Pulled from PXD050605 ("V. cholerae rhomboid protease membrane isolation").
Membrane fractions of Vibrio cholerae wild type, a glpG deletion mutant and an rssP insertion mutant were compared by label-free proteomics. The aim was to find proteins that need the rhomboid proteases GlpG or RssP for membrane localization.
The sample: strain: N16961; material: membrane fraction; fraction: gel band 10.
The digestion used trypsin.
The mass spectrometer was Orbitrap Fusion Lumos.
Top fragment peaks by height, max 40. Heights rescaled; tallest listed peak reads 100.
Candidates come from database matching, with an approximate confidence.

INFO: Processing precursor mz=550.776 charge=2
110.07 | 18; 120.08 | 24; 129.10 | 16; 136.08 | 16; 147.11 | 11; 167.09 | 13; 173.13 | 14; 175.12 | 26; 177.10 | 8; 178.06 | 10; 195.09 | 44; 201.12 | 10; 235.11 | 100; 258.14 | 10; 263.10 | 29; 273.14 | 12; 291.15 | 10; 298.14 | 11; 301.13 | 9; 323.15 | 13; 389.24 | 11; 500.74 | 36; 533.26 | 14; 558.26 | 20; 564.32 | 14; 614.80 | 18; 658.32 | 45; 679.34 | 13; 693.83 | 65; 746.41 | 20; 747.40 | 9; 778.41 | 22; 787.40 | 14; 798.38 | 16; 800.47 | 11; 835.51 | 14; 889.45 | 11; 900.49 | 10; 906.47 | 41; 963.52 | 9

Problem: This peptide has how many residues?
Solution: A total of 9 residues.

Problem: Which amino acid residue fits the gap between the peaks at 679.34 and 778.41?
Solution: Taking the difference yields 99.07, in agreement with valine (V), residue mass 99.07.

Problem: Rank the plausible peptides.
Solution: GHQVDLFER
Estimated confidence: secure
Alternative assignments: none

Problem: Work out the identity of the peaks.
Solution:
110.07,H immonium
120.08,F immonium
167.09,a2
175.12,y1
195.09,b2
323.15,b3
564.32,y4
679.34,y5
778.41,y6
889.45,y7-NH3
906.47,y7